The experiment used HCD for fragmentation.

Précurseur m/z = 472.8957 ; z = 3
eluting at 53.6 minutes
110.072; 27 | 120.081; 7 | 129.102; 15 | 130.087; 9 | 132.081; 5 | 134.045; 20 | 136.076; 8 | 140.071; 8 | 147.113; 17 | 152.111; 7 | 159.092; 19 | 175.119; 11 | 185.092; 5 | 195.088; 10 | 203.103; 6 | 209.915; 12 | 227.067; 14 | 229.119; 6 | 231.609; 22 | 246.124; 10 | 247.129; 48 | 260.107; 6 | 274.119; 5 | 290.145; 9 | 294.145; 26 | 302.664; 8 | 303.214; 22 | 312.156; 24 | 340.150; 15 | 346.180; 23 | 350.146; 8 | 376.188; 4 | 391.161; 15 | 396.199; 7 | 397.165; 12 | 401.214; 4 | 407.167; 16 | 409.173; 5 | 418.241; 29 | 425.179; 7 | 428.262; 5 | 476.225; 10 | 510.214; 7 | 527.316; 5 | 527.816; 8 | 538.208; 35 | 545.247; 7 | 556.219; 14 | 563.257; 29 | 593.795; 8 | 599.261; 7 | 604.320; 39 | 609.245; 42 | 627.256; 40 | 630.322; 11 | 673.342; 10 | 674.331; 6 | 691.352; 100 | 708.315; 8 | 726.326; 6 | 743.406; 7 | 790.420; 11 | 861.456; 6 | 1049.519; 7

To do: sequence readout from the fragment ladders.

The uncharged mass of the precursor at m/z 472.8957 (3+) is 1415.665 Da.

In the y series, reading runs from the C-terminus and begins at water plus a proton (19.018):
y1 147.113: +128.095 = K
y2 303.214: +156.101 = R
y3 418.241: +115.027 = D
y4 604.320: +186.079 = W
y5 691.352: +87.032 = S
y6 790.420: +99.068 = V
y7 861.456: +71.036 = A
y9 1049.519: +188.063 = perhaps G + M, or S + T (order unknown)
Beyond the last y ion, up to the whole peptide (MH+): 367.15 = an unassigned stretch

b ladder from the N-terminus, baseline proton = 1.007:
b(n) 425.179: +424.172 = an unassigned stretch
b(n) 556.219: +131.040 = M
b(n) 627.256: +71.037 = A
b(n) 726.326: +99.070 = V

Given the precursor mass, the b ion at 425.179 and the y ion at 1049.519 break bonds that are 57.02 apart: G

Together the steps give {367.15}GMAVSWDRK, with each open stretch written as its mass.

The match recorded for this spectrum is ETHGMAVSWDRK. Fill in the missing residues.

367.15 = ETH (calculated 367.149)
The whole peptide comes to 1415.662 Da, against 1415.665 measured.

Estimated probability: 0.99
Fragment annotation: 691.352 is y5, 609.245 is b6-18, 627.256 is b6, 604.320 is y4, 538.208 is b5-18, 418.241 is y3, 110.072 is H immonium, 346.180 is y5(2+), 303.214 is y2, 159.092 is W immonium, 147.113 is y1, 407.167 is b4-18, 129.102 is y1-18, 556.219 is b5, 397.165 is int. HGMA, 790.420 is y6, 246.124 is int. SW-28, 673.342 is y5-18, 195.088 is int. HG, 130.087 is y1-17, 593.795 is y10(2+), 302.664 is y4(2+), 350.146 is b3-18, 708.315 is b7-18, 425.179 is b4, 152.111 is y2(2+), 599.261 is a6, 396.199 is y10(3+), 1049.519 is y9, 545.247 is int. SWDR, 203.103 is a2, 861.456 is y7, 726.326 is b7, 674.331 is y5-17, 260.107 is int. GMA, 274.119 is int. SW, 401.214 is y3-17